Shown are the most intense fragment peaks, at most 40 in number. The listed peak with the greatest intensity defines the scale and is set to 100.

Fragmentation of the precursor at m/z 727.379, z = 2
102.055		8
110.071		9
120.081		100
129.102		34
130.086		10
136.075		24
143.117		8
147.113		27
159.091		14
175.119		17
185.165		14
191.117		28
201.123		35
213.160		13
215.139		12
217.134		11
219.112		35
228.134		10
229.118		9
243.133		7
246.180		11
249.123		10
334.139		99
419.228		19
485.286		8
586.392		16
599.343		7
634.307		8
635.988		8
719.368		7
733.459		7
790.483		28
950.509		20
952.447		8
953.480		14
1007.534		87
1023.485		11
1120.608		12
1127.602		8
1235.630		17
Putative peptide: FADIGC[+57.0215]GFGGLLVK
Reliability: very strong, 99%
Modified residues: carbamidomethylation on C6; Molecular formula: C67H104N16O18S; Cleavages seen: 9 of 13; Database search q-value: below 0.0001; Protein match: tRNA (guanine-N(7)-)-methyltransferase (AXG93_2253s1190, A0A176VS63); Location: 112-125; Organism: Marchantia polymorpha; Order not shown by the fragments: F1-A2, G9-L12
Peaks accounted for: 120.08 imm F; 129.10 y1-H2O; 130.09 y1-NH3; 147.11 y1; 185.17 int(LV-CO); 191.12 a2; 201.12 int(DI-CO); 213.16 int(LV); 219.11 b2; 228.13 int(GGL); 229.12 int(DI); 246.18 y2; 334.14 b3; 586.39 y6; 733.46 y7; 790.48 y8; 950.51 y9; 1007.53 y10; 1120.61 y11; 1235.63 y12

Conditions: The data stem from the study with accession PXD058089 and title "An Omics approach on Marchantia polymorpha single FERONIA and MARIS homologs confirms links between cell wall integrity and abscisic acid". The material is from Marchantia polymorpha. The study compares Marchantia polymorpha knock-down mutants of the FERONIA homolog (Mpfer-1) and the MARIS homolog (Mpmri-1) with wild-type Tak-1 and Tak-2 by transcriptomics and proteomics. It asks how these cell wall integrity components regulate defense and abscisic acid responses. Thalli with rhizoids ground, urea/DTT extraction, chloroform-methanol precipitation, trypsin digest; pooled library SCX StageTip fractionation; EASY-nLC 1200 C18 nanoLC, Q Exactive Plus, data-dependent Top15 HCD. Sample conditions: run type: fraction series; material: thallus with rhizoids; pooled conditions: Tak-1, Tak-2, Mpfer-1, Mpmri-1; extract: strong cation exchange fractionation; fraction: SCX fraction 8. Digestion was done with trypsin. Fragment spectra were generated by HCD and measured on Q Exactive Plus.